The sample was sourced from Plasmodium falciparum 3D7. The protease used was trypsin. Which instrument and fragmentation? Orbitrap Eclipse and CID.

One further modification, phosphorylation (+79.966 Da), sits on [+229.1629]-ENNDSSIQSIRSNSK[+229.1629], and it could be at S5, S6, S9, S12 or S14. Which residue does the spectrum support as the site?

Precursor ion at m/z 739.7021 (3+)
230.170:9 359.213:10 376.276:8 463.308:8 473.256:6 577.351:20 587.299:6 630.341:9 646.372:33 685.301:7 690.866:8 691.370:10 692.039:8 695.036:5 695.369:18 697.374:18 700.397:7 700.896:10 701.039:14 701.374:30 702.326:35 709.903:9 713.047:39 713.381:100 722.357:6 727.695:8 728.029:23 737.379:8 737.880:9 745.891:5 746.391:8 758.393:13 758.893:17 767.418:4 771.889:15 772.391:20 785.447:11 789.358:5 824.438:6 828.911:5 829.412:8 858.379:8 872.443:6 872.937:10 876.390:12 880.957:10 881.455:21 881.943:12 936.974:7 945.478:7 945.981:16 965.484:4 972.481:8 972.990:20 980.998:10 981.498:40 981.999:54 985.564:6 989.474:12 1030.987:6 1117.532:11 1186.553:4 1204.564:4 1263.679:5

y2 at 463.308 and y3 at 577.351 can be explained by S12 but not by S14. For b11^2 at 737.379 and b9 at 1204.564, S12 gives a match and placement on S9 gives none. The modification must be on S12, not on S6, to fit b6 at 876.390, b7 at 989.474 and b8 at 1117.532. Modified at S12: [+229.1629]-ENNDSSIQSIRS[+79.9663]NSK[+229.1629].

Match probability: 99%
Fragment annotation: y1 at 376.276 | y2 at 463.308 | y3 at 577.351 | y11^2 at 758.393 | b1 at 359.213 | b2 at 473.256 | b3 at 587.299 | b4 at 702.326 | b5 at 789.358 | b6 at 876.390 | b7 at 989.474 | b8 at 1117.532 | b9 at 1204.564 | b11^2 at 737.379 | y4-98 at 646.372 | y14-98^2 at 880.957 | b4-17 at 685.301 | b6-18 at 858.379 | b9-18 at 1186.553 | b12-98^2 at 771.889 | b13-98^2 at 828.911 | whole tag at 230.170 | b11^2 iso1 at 737.880 | y11^2 iso1 at 758.893 | b12-98^2 iso1 at 772.391 | b13-98^2 iso1 at 829.412